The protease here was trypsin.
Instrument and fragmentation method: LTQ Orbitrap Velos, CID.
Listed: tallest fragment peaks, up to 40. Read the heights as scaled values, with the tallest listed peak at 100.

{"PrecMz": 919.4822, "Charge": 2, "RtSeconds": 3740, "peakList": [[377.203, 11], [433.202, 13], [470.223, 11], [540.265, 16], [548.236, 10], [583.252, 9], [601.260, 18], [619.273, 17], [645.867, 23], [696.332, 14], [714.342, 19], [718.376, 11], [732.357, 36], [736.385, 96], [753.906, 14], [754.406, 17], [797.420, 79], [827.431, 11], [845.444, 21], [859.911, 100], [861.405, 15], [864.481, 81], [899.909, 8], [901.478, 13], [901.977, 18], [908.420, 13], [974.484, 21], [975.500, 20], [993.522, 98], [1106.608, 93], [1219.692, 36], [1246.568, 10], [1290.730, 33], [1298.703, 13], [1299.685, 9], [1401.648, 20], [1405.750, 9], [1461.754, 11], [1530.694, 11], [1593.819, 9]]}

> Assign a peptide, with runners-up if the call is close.
MISTDALIEKPVYTEK
Conf.: confident

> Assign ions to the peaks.
y3	377.203
y4	540.265
b5	548.236
b6-H2O	601.260
b6	619.273
y11 2+	645.867
b7-H2O	714.342
y6-H2O	718.376
b7	732.357
y6	736.385
y13 2+	753.906
y13 2+ isotope	754.406
y14 2+	797.420
b8-H2O	827.431
b8	845.444
y7	864.481
b9	974.484
y8-H2O	975.500
y8	993.522
y9	1106.608
y10	1219.692
y11	1290.730
b12	1298.703
y12	1405.750
b13	1461.754
y14	1593.819